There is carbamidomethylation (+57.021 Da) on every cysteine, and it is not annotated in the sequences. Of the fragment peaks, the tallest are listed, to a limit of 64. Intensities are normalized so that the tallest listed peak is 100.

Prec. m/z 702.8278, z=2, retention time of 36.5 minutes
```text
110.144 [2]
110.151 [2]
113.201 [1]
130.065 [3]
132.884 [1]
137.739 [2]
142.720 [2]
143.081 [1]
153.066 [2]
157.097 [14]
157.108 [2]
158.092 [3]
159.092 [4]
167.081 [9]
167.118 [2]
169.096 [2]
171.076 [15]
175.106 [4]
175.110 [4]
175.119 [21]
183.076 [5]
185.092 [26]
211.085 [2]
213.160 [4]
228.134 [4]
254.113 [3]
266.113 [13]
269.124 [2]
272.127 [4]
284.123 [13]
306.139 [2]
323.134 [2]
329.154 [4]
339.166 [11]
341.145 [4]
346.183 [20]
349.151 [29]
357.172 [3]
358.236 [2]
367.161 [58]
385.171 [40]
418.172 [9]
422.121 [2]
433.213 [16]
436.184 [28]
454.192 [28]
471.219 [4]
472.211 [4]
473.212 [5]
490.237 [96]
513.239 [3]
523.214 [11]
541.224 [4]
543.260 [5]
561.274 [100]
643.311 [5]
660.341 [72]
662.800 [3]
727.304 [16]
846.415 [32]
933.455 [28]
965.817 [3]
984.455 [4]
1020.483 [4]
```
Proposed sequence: (pyro)-QATTSSWVAGSGNR
Confidence in the match: near certain, 99%
Modified residues: cyclisation to pyroglutamate on the N-terminus | Calculated monoisotopic mass: 1403.6430 Da | Precursor mass error: -1.4 ppm | Matched intensity: 72% | Bond coverage: 11 of 13 | Protein match: Sushi domain-containing protein 6 (SUSD6, Q92537) | Residues: 254-267 | Measured neutral mass: 1403.641 Da
Annotated peaks:
  157.108 y1-H2O
  158.092 y1-NH3
  159.092 Imm-W
  175.119 y1
  183.076 b2
  228.134 int VAG
  266.113 b3-H2O
  284.123 b3
  329.154 y3-NH3
  346.183 y3
  367.161 b4-H2O
  385.171 b4
  433.213 y4
  454.192 b5-H2O
  473.212 y5-NH3
  490.237 y5
  541.224 b6-H2O
  543.260 y6-H2O
  561.274 y6
  643.311 y7-NH3
  660.341 y7
  727.304 b7-H2O
  846.415 y8
  933.455 y9
  1020.483 y10

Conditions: The sample analysed here came from Homo sapiens. Fragmentation was done with HCD.